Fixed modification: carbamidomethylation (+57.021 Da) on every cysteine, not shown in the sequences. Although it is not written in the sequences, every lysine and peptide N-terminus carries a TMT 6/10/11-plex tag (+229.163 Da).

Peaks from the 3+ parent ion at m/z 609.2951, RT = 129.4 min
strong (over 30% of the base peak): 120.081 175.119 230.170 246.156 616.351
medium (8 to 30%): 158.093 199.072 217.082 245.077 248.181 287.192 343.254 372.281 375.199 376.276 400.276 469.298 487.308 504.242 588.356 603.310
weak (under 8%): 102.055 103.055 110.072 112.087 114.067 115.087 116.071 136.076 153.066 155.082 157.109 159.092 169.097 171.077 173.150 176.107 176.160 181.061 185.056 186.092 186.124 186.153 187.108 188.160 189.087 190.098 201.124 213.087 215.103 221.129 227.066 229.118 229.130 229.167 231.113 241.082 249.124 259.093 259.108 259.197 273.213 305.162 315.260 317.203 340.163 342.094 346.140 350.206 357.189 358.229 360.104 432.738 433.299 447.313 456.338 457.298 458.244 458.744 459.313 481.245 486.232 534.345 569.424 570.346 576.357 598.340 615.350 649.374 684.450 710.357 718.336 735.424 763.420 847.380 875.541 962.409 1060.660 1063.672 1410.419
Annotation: 175.12 [y1], 246.16 [y2], 375.20 [y3], 504.24 [y4], 603.31 [y5], 718.34 [y6], 847.38 [y7], 962.41 [y8], 287.19 [b1], 400.28 [b2], 487.31 [b3], 616.35 [b4], 763.42 [b5], 157.11 [y1-18], 158.09 [y1-17], 229.13 [y2-17], 357.19 [y3-18], 486.23 [y4-18], 469.30 [b3-18], 598.34 [b4-18], 259.20 [a1], 372.28 [a2], 459.31 [a3], 588.36 [a4], 735.42 [a5], 187.11 [internal DV-28], 189.09 [internal SE-28], 199.07 [internal SE-18], 201.12 [internal LS], 215.10 [internal DV], 217.08 [internal SE], 221.13 [internal FT-28], 227.07 [internal DE-18], 229.12 [internal VE], 231.11 [internal FT-18], 241.08 [internal EE-18], 245.08 [internal DE], 249.12 [internal FT], 259.09 [internal EE], 342.09 [internal DED-18], 360.10 [internal DED], 102.06 [Imm-E], 112.09 [Imm-R-17], 120.08 [Imm-F], 230.17 [intact tag]
Candidate sequences:
  GLSEFTDEDVEEAR - confident, 99%
Chemical formula: C74[13C]4H121N18[15N]O31 | Share of listed intensity explained: 75% | Bonds covered: 13 of 13 | Observed mass: 1824.863 Da
Apparently also in the isolation window: LLLDSAK (2+, m/z 609.40): 376.28 [y1], 447.31 [y2], 456.34 [b2], 534.35 [y3], 569.42 [b3], 649.37 [y4], 684.45 [b4], 875.54 [y6]

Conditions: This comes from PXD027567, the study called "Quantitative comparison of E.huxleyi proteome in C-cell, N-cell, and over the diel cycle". Sample species: Emiliania huxleyi. The protease used was trypsin. Which instrument and fragmentation? Q Exactive HF and HCD.